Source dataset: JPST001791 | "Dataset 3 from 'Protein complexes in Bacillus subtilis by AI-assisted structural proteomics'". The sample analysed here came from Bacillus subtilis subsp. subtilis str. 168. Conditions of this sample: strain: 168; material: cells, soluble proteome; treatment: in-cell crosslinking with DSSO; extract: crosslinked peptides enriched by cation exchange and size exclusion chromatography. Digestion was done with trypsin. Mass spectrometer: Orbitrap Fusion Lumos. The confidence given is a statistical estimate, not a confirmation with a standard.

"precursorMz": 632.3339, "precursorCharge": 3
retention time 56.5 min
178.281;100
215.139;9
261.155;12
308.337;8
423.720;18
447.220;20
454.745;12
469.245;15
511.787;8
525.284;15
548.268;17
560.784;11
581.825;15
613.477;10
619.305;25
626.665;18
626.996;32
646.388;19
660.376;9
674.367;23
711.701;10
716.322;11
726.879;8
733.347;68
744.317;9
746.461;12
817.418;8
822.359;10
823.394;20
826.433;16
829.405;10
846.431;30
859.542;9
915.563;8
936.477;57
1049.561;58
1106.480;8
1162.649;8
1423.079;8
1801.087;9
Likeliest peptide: LEAHSVEGLILNATGENK - strong, 90%
Mods: none | Matched intensity: 54% | Bond coverage: 8 of 17 | Source protein: HTH-type transcriptional regulator KdgR (kdgR, P50844) | Taxon: Bacillus subtilis | Order not fixed by the main ion series: L1-G8, G15-E16, N17-K18
Ions assigned: {"261.155": "y2", "447.220": "y4", "548.268": "y5", "619.305": "y6", "733.347": "y7", "846.431": "y8", "423.720": "y8^2+", "823.394": "b8", "936.477": "b9", "1049.561": "b10", "525.284": "b10^2+", "1162.649": "b11", "581.825": "b11^2+", "674.367": "b13^2+", "716.322": "y7-17", "829.405": "y8-17", "215.139": "a2"}